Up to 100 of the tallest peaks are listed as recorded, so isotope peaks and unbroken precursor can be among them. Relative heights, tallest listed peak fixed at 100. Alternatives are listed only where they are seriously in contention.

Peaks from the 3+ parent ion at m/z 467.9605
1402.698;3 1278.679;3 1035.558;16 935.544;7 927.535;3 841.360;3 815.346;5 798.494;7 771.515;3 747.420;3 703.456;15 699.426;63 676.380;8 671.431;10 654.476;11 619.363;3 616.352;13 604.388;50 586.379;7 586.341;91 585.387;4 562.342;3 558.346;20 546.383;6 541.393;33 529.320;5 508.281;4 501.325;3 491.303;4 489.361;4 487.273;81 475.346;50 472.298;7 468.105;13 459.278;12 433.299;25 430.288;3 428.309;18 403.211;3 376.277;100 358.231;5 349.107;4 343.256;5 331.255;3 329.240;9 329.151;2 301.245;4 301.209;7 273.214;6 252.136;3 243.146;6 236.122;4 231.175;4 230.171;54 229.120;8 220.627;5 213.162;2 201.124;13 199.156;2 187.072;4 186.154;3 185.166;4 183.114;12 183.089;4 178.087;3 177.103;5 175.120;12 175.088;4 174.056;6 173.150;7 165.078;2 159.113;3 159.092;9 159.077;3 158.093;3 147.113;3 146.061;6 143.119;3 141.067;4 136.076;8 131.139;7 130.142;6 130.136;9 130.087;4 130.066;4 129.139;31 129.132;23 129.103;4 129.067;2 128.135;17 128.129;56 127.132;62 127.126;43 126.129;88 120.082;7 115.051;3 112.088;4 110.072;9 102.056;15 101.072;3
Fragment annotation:
y1: 376.28
y2: 475.35
y3: 604.39
y4: 703.46
b1: 301.21
b2: 358.23
b3: 487.27
b4: 586.34
b5: 699.43
b6: 798.49
b7: 927.54
y3-H2O: 586.38
a1: 273.21
a3: 459.28
a4: 558.35
a5: 671.43
int GE-CO: 159.08
int VL-CO: 185.17
int GE: 187.07
int EV-CO: 201.12
int VL: 213.16
int EV: 229.12
imm(E): 102.06
intact tag: 230.17
reporter ion: 126.13
reporter ion: 127.13
reporter ion: 127.13
reporter ion: 128.13
reporter ion: 128.14
reporter ion: 129.13
reporter ion: 129.14
reporter ion: 130.14
reporter ion: 130.14
reporter ion: 131.14
intact tag isotope: 231.18
Sequences that fit:
1. (tmt)-AGEVLVEVK(tmt) (firm)
Molecular formula: C58[13C]8H114N12[15N]2O18; Monoisotopic mass: 1400.8645 Da; Mass error: -3.4 ppm; Share of listed intensity explained: 71%; Backbone bonds with an ion: 8 of 8; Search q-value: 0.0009; Protein: S-(hydroxymethyl)glutathione dehydrogenase (adhC, Q0K1Y8); Organism: Cupriavidus necator; Measured neutral mass: 1400.860 Da

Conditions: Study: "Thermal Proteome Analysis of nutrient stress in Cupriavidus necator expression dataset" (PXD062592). Organism(s): Cupriavidus necator H16. The sample: strain: H16; material: cells. Enzyme: trypsin. MS used: Q Exactive. The peak lists were processed by MaxQuant, which moves fragments of known charge to their 1+ m/z.